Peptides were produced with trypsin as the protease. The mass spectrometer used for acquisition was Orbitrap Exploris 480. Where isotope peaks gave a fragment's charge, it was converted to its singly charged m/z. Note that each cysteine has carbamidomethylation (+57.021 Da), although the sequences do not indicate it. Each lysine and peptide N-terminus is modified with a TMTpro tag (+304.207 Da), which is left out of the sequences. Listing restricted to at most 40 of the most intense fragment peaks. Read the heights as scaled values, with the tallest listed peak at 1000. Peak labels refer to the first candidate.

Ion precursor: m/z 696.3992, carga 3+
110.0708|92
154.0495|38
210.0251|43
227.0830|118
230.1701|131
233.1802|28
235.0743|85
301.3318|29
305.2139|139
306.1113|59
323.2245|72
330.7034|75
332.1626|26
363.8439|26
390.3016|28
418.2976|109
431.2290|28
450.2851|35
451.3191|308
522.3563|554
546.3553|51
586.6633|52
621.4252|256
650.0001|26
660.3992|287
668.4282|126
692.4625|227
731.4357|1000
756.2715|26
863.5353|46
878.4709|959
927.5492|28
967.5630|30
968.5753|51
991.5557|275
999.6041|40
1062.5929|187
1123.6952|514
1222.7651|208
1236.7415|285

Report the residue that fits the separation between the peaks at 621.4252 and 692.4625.
The two peaks differ by 71.0373; this matches alanine (A), residue mass 71.0371.

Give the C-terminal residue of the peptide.
The residue is lysine (K).

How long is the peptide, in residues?
15 residues long.

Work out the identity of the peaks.
451.32 (y1 +K), 522.36 (y2 +A), 621.43 (y3 +V), 692.46 (y4 +A), 418.30 (b1 +L), 546.36 (b3 +GA), 660.40 (b4 +N), 731.44 (b5 +A), 878.47 (b6 +M[Oxidation]), 991.56 (b7 +L), 1062.59 (b8 +A), 390.30 (a1), 235.07 (internal SM[Oxidation]), 306.11 (internal SM[Oxidation]A), 332.16 (internal AM[Oxidation]L), 431.23 (internal M[Oxidation]LAV), 305.21 (cleaved tag)

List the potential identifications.
LGANAM[Oxidation]LAVSM[Oxidation]AVAK
ID confidence: very strong
Next best: none found

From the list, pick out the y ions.
y1, y2, y3 and y4.

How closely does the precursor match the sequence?
That is an error of -0.9 ppm, since the calculated m/z is 696.3998.